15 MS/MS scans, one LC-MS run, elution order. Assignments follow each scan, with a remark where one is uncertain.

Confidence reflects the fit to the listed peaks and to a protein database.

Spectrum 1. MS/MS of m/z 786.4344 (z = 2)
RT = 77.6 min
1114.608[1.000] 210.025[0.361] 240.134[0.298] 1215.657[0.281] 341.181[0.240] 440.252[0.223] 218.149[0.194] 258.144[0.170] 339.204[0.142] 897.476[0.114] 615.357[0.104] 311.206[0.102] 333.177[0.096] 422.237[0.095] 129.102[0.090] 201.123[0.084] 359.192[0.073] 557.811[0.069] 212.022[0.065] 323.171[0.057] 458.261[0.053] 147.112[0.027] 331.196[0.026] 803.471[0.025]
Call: VGTVTPDVATAVKN[Deamidated]AK - 90%
Molecular formula: C68H118N18O24 | Calculated mass: 1570.8566 Da | Error: -1.5 ppm | Explained intensity: 70% | Bonds covered: 6 of 15 | Source protein: Large ribosomal subunit protein uL1 (rplA, Q88QP4)
Peak annotations: 129.102: a2, 147.112: y1, 201.123: y2-NH3, 218.149: y2, 240.134: b3-H2O, 258.144: b3, 333.177: y3, 339.204: b4-H2O, 359.192: internal GTVT, 440.252: b5-H2O, 458.261: b5, 557.811: y11^2, 1114.608: y11, 1215.657: y12

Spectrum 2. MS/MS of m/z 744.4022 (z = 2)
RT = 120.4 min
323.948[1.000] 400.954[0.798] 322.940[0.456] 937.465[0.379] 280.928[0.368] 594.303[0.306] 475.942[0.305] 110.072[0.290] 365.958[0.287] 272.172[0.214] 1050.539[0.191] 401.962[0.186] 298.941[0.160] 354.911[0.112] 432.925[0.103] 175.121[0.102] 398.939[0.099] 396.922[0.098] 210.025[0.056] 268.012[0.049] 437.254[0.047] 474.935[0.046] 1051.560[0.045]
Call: VTVHLGEGWHVPR via the M+1 peak - 90%
Molecular formula: C68H103N21O17 | Calculated mass: 1485.7841 Da | Explained intensity: 27% | Bonds covered: 5 of 12 | Source protein: Ribosomal RNA large subunit methyltransferase J (rlmJ, Q88D82)
Peak annotations: 110.072: imm. H, 175.121: y1, 272.172: y2, 437.254: b4, 594.303: y10^2, 937.465: y8, 1050.539: y9

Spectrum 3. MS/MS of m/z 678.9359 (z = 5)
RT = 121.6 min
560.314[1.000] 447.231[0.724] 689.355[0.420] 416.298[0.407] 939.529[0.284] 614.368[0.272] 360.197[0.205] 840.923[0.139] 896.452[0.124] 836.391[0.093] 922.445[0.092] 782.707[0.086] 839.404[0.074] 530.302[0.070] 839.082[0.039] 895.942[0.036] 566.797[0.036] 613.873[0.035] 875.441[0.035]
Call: AVPNKISISGHTDAKPYSGTGDFGNWELSANR via the M+1 peak - 35%; alternatively AVPNKVSISGHTDAKPYAGTGEYGNWELSANR via the M+1 peak - 25%; alternatively something unlisted - 40%
More than one sequence is compatible with the scan.
Peak annotations (top candidate): 360.197: y3, 447.231: y4, 560.314: y5, 689.355: y6, 839.082: b25^3, 875.441: y7

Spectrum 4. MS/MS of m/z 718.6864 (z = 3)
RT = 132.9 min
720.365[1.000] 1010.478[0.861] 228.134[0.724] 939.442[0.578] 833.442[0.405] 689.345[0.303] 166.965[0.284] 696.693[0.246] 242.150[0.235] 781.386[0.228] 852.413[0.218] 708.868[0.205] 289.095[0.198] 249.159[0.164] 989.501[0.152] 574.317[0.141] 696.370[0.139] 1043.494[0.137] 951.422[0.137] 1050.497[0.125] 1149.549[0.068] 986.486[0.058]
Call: IQATLTDDQGVASYDADQLK via the M+2 peak - 90%
Molecular formula: C91H146N24O36 | Calculated mass: 2151.0332 Da | Explained intensity: 50% | Bonds covered: 8 of 19 | Source protein: Glutamate synthase [NADPH] large chain (gltB, Q88CV4)
Peak annotations: 228.134: internal GVA, 242.150: b2, 574.317: y5, 689.345: y6, 852.413: y7, 939.442: y8, 986.486: b9, 1010.478: y9, 1043.494: b10, 1149.549: y11-NH3

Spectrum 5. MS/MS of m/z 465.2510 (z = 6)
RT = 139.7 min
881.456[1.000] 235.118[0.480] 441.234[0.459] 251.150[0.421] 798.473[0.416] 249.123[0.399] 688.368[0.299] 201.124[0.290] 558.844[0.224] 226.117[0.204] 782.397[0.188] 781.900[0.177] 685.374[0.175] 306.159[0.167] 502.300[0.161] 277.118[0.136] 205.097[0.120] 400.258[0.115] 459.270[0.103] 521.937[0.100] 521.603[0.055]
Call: GFEALGVSLVIHPHNPHVPTSHANVR via the M+1 peak - 60%; alternatively something unlisted - 40%
Peak annotations: 205.097: b2, 441.234: y8^2, 459.270: y4, 521.603: y14^3, 521.937: y14^3 isotope, 781.900: y14^2, 782.397: y14^2 isotope, 881.456: y8

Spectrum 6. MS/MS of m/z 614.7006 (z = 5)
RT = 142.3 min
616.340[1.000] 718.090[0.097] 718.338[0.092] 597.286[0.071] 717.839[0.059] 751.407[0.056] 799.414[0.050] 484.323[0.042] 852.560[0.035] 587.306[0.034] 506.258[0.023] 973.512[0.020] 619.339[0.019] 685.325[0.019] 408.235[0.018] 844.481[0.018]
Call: SIMDMEHGEQISIPGRDIDEPVLHHGR via the M+1 peak - 60%; alternatively something unlisted - 40%
Peak annotations: 408.235: y7^2, 506.258: y4, 619.339: y5, 799.414: y14^2

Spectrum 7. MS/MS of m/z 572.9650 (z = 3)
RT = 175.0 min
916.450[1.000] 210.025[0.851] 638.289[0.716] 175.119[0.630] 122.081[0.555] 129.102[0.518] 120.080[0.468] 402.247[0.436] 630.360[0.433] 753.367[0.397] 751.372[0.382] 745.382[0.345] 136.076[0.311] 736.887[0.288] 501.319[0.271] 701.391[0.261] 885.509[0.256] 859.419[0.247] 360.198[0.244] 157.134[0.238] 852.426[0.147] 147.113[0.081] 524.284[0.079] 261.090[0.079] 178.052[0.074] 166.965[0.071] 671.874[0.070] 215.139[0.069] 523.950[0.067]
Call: APVMEPQVLLYDANR via the M+1 peak - 90%
Molecular formula: C76H122N20O23S | Calculated mass: 1714.8712 Da | Explained intensity: 25% | Bonds covered: 5 of 14 | Source protein: Lipoprotein (PP_0091, Q88RN8)
Peak annotations: 136.076: imm. Y, 175.119: y1, 360.198: y3, 638.289: y5, 751.372: y6, 852.426: b8

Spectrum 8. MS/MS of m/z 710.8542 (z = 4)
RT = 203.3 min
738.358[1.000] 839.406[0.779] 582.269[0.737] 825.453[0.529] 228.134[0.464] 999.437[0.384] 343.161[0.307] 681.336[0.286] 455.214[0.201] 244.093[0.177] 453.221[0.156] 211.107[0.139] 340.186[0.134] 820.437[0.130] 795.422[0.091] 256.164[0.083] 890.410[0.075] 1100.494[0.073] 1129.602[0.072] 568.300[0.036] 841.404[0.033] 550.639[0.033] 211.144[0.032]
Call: VQDPLEIVGLRETSTTTC[Carbamidomethyl]TGVEMFR via the M+1 peak - 45%; alternatively VQDPLEIVGLRDTTTTTC[Carbamidomethyl]TGVEMFR via the M+1 peak - 45%
More than one sequence is compatible with the scan.
Peak annotations (top candidate): 211.107: b2-NH3, 211.144: internal PL, 228.134: b2, 244.093: internal QD, 340.186: internal PLE, 343.161: b3, 455.214: internal DPLE, 582.269: y4, 681.336: y5, 738.358: y6, 795.422: b7, 839.406: y7, 999.437: y8, 1100.494: y9

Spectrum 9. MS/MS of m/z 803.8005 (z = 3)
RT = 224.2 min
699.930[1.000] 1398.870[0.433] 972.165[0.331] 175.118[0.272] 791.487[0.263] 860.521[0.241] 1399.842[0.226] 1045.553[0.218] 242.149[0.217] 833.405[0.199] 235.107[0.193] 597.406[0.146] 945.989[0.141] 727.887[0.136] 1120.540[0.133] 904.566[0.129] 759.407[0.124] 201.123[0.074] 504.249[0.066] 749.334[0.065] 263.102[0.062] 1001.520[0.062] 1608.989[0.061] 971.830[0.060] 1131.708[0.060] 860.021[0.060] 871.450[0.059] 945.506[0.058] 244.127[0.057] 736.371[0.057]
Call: SGVSLDLQ[Deamidated]PLPAVQVLGHPVLLR - 55%; alternatively SGVSLDLQPLPAVQVLGHPVLLR via the M+1 peak - 35%
The extra dalton could be deamidation or an isotope peak.
Source protein: histidine kinase (PP_3421, Q88HD9)
Peak annotations (top candidate): 175.118: y1, 201.123: internal SL, 244.127: b3, 597.406: y5, 699.930: y13^2, 791.487: y7, 904.566: y8, 1608.989: y15

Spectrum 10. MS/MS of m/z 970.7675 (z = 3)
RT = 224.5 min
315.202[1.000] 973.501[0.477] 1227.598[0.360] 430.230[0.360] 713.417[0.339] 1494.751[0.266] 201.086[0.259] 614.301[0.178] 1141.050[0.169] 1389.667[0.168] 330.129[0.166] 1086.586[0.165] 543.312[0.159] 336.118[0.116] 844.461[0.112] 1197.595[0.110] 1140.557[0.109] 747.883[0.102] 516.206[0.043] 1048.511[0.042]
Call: NGSGNYGYNAATGEYGDMIEMGILDPAK via the M+2 peak - 45%; alternatively QGSGNYGYNAASGEYGDMIEMGILDPAK via the M+2 peak - 45%
More than one sequence is compatible with the scan.
Peak annotations (top candidate): 315.202: y3, 336.118: internal YGD, 430.230: y4, 543.312: y5, 713.417: y7, 844.461: y8, 973.501: y9, 1086.586: y10, 1389.667: y13

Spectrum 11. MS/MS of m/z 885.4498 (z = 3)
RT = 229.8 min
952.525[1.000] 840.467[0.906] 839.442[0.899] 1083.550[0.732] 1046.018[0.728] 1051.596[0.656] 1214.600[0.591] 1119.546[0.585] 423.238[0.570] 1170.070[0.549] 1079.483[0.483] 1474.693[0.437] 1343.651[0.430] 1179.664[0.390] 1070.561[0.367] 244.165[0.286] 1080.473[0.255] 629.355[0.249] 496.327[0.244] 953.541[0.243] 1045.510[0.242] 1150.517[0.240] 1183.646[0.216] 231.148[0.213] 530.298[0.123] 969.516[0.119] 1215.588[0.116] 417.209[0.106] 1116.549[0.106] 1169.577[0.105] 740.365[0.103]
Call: KFFPGYVLVQMEMNEGTWHLVK via the M+1 peak - 99%
Molecular formula: C125H185N29O31S2 | Calculated mass: 2652.3233 Da | Explained intensity: 59% | Bonds covered: 12 of 21 | Source protein: Transcription termination/antitermination protein NusG (nusG, Q88QP6)
Peak annotations: 423.238: b3, 496.327: y4, 530.298: internal PGYVL, 740.365: b6, 839.442: b7, 840.467: y7, 952.525: b8, 969.516: y8, 1051.596: b9, 1083.550: y9, 1179.664: b10, 1214.600: y10, 1343.651: y11, 1474.693: y12

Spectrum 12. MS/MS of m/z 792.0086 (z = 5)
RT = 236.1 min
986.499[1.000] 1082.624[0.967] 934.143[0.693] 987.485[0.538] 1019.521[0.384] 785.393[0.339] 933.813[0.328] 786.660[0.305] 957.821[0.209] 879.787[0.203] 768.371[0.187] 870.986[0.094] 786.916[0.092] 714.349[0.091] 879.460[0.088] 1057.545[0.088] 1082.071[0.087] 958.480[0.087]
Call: LMNAANVAIVSAYNDMLSAHQPYLHFPEQIKQALR via the M+2 peak - 50%; alternatively something unlisted - 50%
Peak annotations: 714.349: b7, 768.371: b8-NH3, 785.393: b8, 879.460: y22^3, 879.787: y22^3 isotope, 933.813: y23^3, 934.143: y23^3 isotope, 986.499: y25^3, 1019.521: y26^3, 1082.071: y18^2, 1082.624: y9

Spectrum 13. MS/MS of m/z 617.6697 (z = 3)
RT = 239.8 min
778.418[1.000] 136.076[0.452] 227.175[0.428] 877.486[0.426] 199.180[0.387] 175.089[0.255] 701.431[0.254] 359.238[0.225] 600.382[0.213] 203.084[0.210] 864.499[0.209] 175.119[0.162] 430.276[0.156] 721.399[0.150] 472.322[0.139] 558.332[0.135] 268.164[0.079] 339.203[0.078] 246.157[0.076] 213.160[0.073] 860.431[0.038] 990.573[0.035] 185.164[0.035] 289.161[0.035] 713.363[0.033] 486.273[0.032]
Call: AMATPGLAFLVGYQAALR via the M+1 peak - 99%
Molecular formula: C85H136N22O22S | Calculated mass: 1848.9920 Da | Explained intensity: 67% | Bonds covered: 10 of 17 | Source protein: Acyl-CoA dehydrogenase (PP_0925, Q88PC5)
Peak annotations: 136.076: imm. Y, 175.089: a2, 175.119: y1, 185.164: internal LV-CO, 203.084: b2, 213.160: internal LV, 268.164: internal PGL, 339.203: internal PGLA, 359.238: y3, 430.276: y4, 486.273: internal PGLAF, 558.332: y5, 713.363: b8, 721.399: y6, 778.418: y7, 860.431: b9, 877.486: y8, 990.573: y9

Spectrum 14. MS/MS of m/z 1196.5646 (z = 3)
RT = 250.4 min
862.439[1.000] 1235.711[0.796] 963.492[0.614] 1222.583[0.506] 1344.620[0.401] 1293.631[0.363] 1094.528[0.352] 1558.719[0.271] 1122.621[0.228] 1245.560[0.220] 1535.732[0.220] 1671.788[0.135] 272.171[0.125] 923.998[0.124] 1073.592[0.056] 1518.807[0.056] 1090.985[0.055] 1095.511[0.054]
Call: ISAEYAGRNNAEDDDLAFVELAQMTPQDLFSR via the M+1 peak - 60%; alternatively something unlisted - 40%
Peak annotations: 862.439: y7, 963.492: y8, 1090.985: b20^2, 1094.528: y9, 1222.583: y10, 1293.631: y11, 1535.732: y13

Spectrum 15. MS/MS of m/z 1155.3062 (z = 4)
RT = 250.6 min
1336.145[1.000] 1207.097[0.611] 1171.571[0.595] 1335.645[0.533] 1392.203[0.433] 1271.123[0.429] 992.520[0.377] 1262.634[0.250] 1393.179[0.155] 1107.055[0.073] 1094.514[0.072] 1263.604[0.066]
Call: KDPPFDMEFVYSTYLLEQAENDGVLVVNRPQSLRDC[Carbamidomethyl]NEK via the M+2 peak - 60%; alternatively something unlisted - 40%
Peak annotations: 992.520: y17^2, 1107.055: y19^2, 1171.571: y20^2, 1207.097: y21^2, 1271.123: y22^2, 1335.645: y23^2, 1336.145: y23^2 isotope

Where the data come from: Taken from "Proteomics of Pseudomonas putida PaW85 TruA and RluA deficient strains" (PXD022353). The sample under study is from Pseudomonas putida KT2440. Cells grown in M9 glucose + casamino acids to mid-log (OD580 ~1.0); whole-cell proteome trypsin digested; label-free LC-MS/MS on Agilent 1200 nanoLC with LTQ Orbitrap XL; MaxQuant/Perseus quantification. Conditions of this sample: strain: PaW85 (KT2440 isogenic); material: whole cells; genotype: truA deletion; medium: M9 glucose + casamino acids; time: mid-log phase. The sample was digested using trypsin. Data acquired on LTQ Orbitrap XL.